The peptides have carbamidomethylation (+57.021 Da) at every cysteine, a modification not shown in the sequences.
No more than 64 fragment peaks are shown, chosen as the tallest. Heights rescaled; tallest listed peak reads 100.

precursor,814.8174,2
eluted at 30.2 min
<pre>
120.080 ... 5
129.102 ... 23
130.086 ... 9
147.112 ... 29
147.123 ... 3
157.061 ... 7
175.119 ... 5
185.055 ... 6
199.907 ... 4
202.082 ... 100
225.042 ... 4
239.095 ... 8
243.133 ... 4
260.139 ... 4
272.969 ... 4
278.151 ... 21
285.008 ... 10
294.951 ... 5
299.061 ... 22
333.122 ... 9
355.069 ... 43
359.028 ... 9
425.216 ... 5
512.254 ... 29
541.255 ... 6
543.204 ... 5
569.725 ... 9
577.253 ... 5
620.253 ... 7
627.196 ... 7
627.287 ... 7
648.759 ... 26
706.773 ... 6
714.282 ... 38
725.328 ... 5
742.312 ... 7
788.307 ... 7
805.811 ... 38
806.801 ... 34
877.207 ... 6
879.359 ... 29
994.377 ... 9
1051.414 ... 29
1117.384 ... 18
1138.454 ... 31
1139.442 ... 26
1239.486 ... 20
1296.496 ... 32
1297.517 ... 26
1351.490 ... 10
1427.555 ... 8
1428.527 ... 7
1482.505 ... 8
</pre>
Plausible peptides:
* SNMGTSGDHDDSFMK (prob. 0.99)
Chemical formula: C64H97N19O27S2; Calculated mass: 1627.6243 Da; Precursor mass error: -2.5 ppm; Explained intensity: 67%; Precursor neutral mass: 1627.620 Da; Residues whose order the peaks leave open: S1-N2
Identified fragments:
<pre>
120.080 ... 5 "F immonium"
129.102 ... 23 "y1-H2O"
130.086 ... 9 "y1-NH3"
147.112 ... 29 "y1"
147.123 ... 3 "none"
157.061 ... 7 "none"
175.119 ... 5 "none"
185.055 ... 6 "b2-NH3"
199.907 ... 4 "none"
202.082 ... 100 "b2"
225.042 ... 4 "none"
239.095 ... 8 "none"
243.133 ... 4 "none"
260.139 ... 4 "none"
272.969 ... 4 "none"
278.151 ... 21 "y2"
285.008 ... 10 "none"
294.951 ... 5 "none"
299.061 ... 22 "none"
333.122 ... 9 "b3"
355.069 ... 43 "none"
359.028 ... 9 "none"
425.216 ... 5 "y3"
512.254 ... 29 "y4"
541.255 ... 6 "none"
543.204 ... 5 "none"
569.725 ... 9 "y10++"
577.253 ... 5 "none"
620.253 ... 7 "y11++"
627.196 ... 7 "none"
627.287 ... 7 "y5"
648.759 ... 26 "y12++"
706.773 ... 6 "none"
714.282 ... 38 "y13++"
725.328 ... 5 "none"
742.312 ... 7 "y6"
788.307 ... 7 "none"
805.811 ... 38 "p-H2O++"
806.801 ... 34 "none"
877.207 ... 6 "none"
879.359 ... 29 "y7"
994.377 ... 9 "y8"
1051.414 ... 29 "y9"
1117.384 ... 18 "b11"
1138.454 ... 31 "y10"
1139.442 ... 26 "none"
1239.486 ... 20 "y11"
1296.496 ... 32 "y12"
1297.517 ... 26 "none"
1351.490 ... 10 "b13"
1427.555 ... 8 "y13"
1428.527 ... 7 "none"
1482.505 ... 8 "b14"
</pre>

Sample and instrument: Organism(s): Homo sapiens. enzyme=trypsin. How were the ions fragmented? By HCD.